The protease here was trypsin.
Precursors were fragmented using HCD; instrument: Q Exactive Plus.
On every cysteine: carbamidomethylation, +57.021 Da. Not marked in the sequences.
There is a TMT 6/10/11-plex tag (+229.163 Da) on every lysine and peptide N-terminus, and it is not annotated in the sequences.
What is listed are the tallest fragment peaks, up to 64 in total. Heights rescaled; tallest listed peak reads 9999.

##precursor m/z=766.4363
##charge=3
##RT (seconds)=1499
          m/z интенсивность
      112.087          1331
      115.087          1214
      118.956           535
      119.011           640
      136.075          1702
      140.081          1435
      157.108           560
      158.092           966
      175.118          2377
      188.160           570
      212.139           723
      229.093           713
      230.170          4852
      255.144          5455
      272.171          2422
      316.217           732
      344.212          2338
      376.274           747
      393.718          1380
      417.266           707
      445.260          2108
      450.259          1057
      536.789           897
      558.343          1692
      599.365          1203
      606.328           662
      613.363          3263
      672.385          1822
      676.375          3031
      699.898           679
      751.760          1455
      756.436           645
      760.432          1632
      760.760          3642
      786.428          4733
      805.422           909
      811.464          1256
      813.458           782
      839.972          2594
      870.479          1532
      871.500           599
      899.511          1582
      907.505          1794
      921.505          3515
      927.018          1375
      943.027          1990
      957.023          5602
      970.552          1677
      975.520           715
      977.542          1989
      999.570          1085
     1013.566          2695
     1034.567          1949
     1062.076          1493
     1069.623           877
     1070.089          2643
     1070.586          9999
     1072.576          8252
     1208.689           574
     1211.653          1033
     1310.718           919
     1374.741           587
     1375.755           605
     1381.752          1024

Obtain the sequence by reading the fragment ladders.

Precursor m/z 766.4363 at 3+ works out to 2296.287 Da neutral mass.

y ions, from the C-terminus, starting at water plus a proton (19.018):
y1 175.118: +156.100 = R
y2 272.171: +97.053 = P
y(n) 676.375: +404.204 = a gap, left open
y(n) 805.422: +129.047 = E
y(n) 975.520: +170.098 = a gap consistent with A + V, or G + L/I
y(n) 1072.576: +97.056 = P
Gap between the last y ion and the whole peptide (MH+): 1224.72 = a gap, left open

b series, reading in from the N-terminus, initial value a proton (1.007):
b1 344.212: +343.205 = N with the terminal +229.16
b2 445.260: +101.048 = T
b3 558.343: +113.083 = L/I
b4 672.385: +114.042 = N
b5 786.428: +114.043 = N
b6 899.511: +113.083 = L/I
b7 970.552: +71.041 = A
b8 1069.623: +99.071 = V

Between the cleavages of b 1069.623 and y 1072.576, by the precursor mass: 156.10 = R

Reading, N- to C-terminus: NTLNNLAVRP[170.098 Da]E[404.204 Da]PR (unresolved stretches are given as masses). L = Leu or Ile.

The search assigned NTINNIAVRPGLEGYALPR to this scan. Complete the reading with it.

GL accounts for the 170.098 gap (calc. 170.106).
GYAL accounts for the 404.204 gap (calc. 404.206).
Whole peptide: calculated 2296.285 Da, measured 2296.287.

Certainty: almost certain, 99%
Marked peaks: y1+ (175.118), y2+ (272.171), y6+ (676.375), y7+ (805.422), y9+ (975.520), y10+ (1072.576), y10++ (536.789), y13++ (699.898), y14++ (756.436), y15++ (813.458), y16++ (870.479), y17++ (927.018), y18++ (977.542), b1+ (344.212), b2+ (445.260), b3+ (558.343), b4+ (672.385), b5+ (786.428), b6+ (899.511), b7+ (970.552), b8+ (1069.623), b9++ (613.363), b13++ (811.464), b14++ (839.972), b15++ (921.505), b16++ (957.023), b17++ (1013.566), y1-H2O+ (157.108), y1-NH3+ (158.092), y2-NH3+ (255.144), y11-NH3+ (1211.653), y11-NH3++ (606.328), y12-NH3+ (1310.718), y13-NH3+ (1381.752), b9-NH3+ (1208.689), a1+ (316.217), a2+ (417.266), p-H2O+++ (760.432), p-NH3+++ (760.760), internal NN (229.093), imm R-NH3 (112.087), imm Y (136.075), whole tag (230.170)